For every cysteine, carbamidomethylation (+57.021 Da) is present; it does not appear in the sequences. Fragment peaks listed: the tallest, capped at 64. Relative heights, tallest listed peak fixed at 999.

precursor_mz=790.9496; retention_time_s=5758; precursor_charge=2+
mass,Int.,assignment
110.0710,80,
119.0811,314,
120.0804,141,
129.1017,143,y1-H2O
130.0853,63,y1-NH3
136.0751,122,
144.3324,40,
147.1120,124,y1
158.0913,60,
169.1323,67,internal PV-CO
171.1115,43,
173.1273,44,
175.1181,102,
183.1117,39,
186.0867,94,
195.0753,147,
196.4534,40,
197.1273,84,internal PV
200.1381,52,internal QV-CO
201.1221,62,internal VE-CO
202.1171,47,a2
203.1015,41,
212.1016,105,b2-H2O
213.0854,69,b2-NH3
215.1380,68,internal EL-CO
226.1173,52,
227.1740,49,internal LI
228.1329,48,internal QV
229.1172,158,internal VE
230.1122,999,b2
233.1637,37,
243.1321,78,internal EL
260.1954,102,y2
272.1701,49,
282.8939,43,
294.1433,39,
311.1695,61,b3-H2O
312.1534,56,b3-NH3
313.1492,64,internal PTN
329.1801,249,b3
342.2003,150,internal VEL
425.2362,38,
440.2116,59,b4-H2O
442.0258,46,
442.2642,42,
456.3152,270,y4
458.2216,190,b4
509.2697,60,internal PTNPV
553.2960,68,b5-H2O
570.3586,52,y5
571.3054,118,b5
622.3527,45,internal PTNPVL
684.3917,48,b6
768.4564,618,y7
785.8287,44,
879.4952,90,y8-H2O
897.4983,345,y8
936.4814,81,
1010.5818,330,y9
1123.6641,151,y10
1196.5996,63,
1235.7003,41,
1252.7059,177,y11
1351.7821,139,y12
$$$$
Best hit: TQVELIEPTNPVLK
Probability correct: 99%
Calculated monoisotopic mass: 1579.8821 Da; Precursor mass error: +1.6 ppm; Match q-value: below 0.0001; Protein: Glycogen [starch] synthase (GYS1, A0A671VQQ0); Position in protein: 75-88; Taxon: Sparus aurata; Order not fixed by the main ion series: T1-Q2, P8-T9, P11-V12

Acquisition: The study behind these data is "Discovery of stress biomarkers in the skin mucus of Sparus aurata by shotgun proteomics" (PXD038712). Sample organism: Sparus aurata. Sample conditions: material: skin mucus; treatment: repeated net-handling. Peptides were generated by digestion with trypsin. Analysis was carried out on Q Exactive.